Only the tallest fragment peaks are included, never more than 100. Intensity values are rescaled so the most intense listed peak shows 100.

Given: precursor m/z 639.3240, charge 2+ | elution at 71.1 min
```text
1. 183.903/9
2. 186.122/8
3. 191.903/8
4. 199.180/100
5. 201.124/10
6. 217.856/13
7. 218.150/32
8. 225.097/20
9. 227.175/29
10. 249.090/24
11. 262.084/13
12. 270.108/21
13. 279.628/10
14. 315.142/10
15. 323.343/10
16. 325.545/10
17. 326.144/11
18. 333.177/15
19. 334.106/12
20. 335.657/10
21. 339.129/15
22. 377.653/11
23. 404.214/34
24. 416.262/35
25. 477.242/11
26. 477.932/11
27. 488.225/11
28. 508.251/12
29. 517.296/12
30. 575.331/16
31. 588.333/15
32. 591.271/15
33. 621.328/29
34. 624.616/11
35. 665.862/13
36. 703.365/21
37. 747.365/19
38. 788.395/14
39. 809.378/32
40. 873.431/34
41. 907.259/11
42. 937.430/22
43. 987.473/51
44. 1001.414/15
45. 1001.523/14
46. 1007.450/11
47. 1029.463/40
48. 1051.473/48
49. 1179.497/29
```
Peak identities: 218.15 [y(2)], 333.18 [y(3)], 404.21 [y(4)], 517.30 [y(5)], 588.33 [y(6)], 703.37 [y(7)], 937.43 [y(9)], 1051.47 [y(10)], 227.18 [b(2)], 201.12 [y(2)-NH3], 873.43 [y(9)-CH4SO], 987.47 [y(10)-CH4SO], 199.18 [a(2)], 334.11 [internal-M[+15.9949]DA]
Proposed peptide: IINSM[+15.9949]DALADAK (99%)
Modified residues: oxidation on M5; Molecular formula: C53H92N14O20S; Precursor mass error: +0.1 ppm; Cleavages seen: 8 of 11; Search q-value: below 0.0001; Taxon: Chlorobaculum tepidum; Stretches of unproven order: S4-M5, A11-K12

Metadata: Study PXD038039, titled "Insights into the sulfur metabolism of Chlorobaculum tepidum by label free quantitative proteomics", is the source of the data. Sample organism: Chlorobaculum tepidum TLS. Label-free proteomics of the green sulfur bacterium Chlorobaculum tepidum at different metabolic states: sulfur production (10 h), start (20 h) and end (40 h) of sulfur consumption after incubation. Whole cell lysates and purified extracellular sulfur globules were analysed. Sample conditions: material: whole cell lysate; time: 20 hours post incubation. Digestion: trypsin. Fragmentation used: HCD.